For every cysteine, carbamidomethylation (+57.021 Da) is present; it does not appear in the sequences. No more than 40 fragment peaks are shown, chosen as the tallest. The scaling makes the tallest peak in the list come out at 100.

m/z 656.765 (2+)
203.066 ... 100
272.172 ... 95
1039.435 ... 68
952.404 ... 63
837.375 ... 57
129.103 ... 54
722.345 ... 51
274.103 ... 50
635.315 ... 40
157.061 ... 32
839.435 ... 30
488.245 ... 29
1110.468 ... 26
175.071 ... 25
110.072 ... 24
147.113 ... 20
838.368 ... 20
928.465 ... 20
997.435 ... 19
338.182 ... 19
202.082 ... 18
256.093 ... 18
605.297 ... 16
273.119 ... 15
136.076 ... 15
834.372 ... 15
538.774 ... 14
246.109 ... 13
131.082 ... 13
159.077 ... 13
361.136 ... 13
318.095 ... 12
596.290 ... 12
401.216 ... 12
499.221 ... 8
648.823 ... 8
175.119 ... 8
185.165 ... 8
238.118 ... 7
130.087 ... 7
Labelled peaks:
131.08  AS-CO internal
159.08  AS internal
175.07  a2
175.12  y1
203.07  b2
246.11  a3
256.09  b3-H2O
272.17  y2
274.10  b3
318.10  SDD internal
361.14  b4
401.22  y3
488.25  y4
635.32  y5
722.35  y6
837.38  y7
952.40  y8
1039.44  y9
1110.47  y10
Best candidate: SDASDDSFSEPR
Estimated confidence: 99%
Bond coverage: 10 of 11
Protein: CTP synthase 2 (CTPS2, Q9NRF8)
Protein positions: 568-579
Protein's organism: Homo sapiens
Order not fixed by the main ion series: S1-D2

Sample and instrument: Taxon: Homo sapiens. Peptide fragmentation: HCD.